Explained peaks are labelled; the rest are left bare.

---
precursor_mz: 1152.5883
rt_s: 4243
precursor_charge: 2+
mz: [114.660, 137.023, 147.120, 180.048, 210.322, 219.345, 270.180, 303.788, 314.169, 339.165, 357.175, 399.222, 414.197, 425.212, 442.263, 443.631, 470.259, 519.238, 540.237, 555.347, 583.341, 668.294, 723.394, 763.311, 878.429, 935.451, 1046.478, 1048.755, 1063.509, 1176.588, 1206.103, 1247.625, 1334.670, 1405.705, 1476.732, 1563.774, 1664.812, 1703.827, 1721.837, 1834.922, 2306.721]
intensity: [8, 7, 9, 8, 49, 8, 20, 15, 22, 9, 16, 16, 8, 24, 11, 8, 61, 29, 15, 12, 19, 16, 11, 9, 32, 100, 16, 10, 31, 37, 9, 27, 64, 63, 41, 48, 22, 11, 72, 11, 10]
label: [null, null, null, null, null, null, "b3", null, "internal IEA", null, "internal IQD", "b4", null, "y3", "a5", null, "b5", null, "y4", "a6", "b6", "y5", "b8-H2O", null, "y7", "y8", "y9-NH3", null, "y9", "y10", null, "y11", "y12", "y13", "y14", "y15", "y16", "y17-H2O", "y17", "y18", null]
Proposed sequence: GVIEAIGTSAASALQGPIQDSYR - 99%
Calculated monoisotopic mass: 2303.1757 Da | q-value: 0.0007 | Protein match: Enhancer of mRNA-decapping protein 4-like isoform X1 (LOC116289775, A0A6P8H813) | Neutral mass: 2303.162 Da

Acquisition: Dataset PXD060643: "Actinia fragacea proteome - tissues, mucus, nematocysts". Sample origin: Actinia fragacea. The sample: extract: SDT buffer protein extract, trypsin digest. The peptides result from digestion with trypsin. Fragment spectra were generated by HCD and measured on Q Exactive HF.